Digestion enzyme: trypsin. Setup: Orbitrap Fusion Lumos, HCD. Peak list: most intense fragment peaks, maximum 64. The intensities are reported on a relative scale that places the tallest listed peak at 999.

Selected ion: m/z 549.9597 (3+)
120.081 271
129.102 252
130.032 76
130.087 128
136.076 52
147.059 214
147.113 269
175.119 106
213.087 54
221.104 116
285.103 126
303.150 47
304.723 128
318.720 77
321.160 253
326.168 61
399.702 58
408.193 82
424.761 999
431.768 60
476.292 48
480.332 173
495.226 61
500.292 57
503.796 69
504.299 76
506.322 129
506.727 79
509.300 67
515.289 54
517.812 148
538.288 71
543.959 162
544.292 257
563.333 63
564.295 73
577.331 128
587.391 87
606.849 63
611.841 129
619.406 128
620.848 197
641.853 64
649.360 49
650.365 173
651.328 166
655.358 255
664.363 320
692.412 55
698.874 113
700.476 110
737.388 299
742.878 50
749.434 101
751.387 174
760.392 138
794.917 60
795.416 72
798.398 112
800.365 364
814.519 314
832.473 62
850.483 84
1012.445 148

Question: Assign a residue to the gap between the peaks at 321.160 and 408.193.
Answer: Between the peaks lies a gap of 87.033, matching serine (S), for which the residue mass is 87.032.

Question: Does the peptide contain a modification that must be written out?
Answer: Yes, specifically propionamide on C13.

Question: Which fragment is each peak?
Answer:
y1 +K	147.113
y2 +C(pam)	321.160
y3 +S	408.193
y4 +S	495.226
y7 +GTF	800.365
y9 +PD	1012.445
y9(2+)	506.727
b5(2+)	318.720
b7(2+) +PD	424.761
b9(2+) +GT	503.796
b10(2+) +F	577.331
b11(2+) +S	620.848
b12(2+) +S	664.363
b13(2+) +C(pam)	751.387
y1-18	129.102
y1-17	130.087
y2-18	303.150
y13-18(2+)	737.388
b4-17	506.322
b5-17	619.406
b11-18(2+)	611.841
b12-18(2+)	655.358
b13-17(2+)	742.878
precursor-18(3+)	543.959
precursor-17(3+)	544.292
internal PD	213.087
internal RPLL	480.332
imm. F	120.081
b9(2+)+i	504.299

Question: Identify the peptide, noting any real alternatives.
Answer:
1) RRPLLPDGTFSSC(pam)K	90%

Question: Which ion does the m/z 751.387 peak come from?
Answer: The peak at m/z 751.387 is the ion b13(2+), which here means the first 13 residues (RRPLLPDGTFSSC), charge 2+.

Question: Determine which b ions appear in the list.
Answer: b5, b7, b9, b10, b11, b12 and b13.

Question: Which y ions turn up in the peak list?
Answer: y1, y2, y3, y4, y7 and y9.

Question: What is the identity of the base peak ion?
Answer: Peak at m/z 424.761, assigned b7(2+): the first 7 residues (RRPLLPD), charge 2+.